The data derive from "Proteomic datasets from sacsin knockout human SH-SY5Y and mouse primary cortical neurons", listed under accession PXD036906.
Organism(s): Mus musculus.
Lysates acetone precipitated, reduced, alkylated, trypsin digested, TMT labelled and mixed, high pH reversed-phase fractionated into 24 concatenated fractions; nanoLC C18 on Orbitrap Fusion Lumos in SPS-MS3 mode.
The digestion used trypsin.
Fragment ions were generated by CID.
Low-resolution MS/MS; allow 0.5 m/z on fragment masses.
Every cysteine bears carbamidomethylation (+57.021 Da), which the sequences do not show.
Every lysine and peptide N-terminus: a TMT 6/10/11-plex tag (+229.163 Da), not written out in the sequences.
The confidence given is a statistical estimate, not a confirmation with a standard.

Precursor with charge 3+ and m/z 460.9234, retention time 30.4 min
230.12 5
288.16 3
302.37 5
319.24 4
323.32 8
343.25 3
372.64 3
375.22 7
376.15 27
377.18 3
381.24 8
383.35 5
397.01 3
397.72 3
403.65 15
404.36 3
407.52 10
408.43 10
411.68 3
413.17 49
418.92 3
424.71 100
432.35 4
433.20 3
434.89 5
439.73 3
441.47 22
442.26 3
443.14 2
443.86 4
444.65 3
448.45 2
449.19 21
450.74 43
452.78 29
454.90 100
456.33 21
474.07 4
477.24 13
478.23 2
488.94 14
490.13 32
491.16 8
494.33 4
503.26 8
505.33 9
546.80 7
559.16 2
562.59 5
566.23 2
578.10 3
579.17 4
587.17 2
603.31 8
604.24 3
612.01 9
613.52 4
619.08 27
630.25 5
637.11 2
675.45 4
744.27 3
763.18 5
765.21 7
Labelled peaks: precursor-H2O^3 (454.90), b6^2 (452.78), y1 or y4^2 (376.15), y2 (477.24), b7^2 (503.26), b4 (630.25), b5 (744.27), y2 M+1 (478.23)
Proposed peptide: DTLANCTK (90%)
PTMs: only the fixed ones; Explained intensity: 25%; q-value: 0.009; From protein: Rho guanine nucleotide exchange factor 2 (Arhgef2, Q60875); Position in protein: 81-88; Taxon: Mus musculus; Observed mass: 1379.748 Da; Stretches of unproven order: D1-A4